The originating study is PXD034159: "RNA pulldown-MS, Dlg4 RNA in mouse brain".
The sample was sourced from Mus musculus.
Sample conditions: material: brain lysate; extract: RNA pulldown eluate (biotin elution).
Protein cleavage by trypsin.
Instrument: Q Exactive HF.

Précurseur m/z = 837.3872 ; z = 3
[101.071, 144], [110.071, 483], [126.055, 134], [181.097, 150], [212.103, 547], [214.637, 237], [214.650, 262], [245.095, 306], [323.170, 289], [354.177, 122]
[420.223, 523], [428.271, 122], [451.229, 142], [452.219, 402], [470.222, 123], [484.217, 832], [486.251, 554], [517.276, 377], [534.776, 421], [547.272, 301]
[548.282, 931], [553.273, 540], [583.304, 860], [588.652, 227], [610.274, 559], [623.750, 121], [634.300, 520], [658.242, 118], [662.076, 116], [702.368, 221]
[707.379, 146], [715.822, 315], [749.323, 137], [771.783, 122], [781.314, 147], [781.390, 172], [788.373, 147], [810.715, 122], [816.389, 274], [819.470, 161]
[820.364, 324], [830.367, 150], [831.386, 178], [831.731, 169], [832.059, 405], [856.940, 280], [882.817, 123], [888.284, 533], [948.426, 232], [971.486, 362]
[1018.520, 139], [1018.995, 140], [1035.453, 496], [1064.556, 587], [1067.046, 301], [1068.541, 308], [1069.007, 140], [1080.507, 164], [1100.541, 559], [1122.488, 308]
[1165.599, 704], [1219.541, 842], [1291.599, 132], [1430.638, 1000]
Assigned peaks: {"y14+": 1430.638, "y12+": 1219.541, "b8++": 484.217, "y12++": 610.274, "y6+": 634.300, "y10+": 1035.453, "imm H": 110.071, "y8+": 820.364, "y14++": 715.822, "y11+": 1122.488, "b2+": 245.095, "y5+": 547.272, "y9+": 948.426, "prec-H2O+++": 831.386, "b9+": 1080.507, "b7+": 830.367, "b2-CH4SO+": 181.097, "y22+++": 788.373, "imm Q": 101.071, "y20++": 1069.007, "y7+": 749.323, "b11+": 1291.599}
Top candidate: M(+15.99)PETNQLHLPNPSSQADSPSSEK
Conf.: 0.99
Calculated mass: 2509.1391 Da; Protein's organism: Mus musculus; Precursor neutral mass: 2509.140 Da; Order taken from the database: T4-L7, P10-N11, P19-K23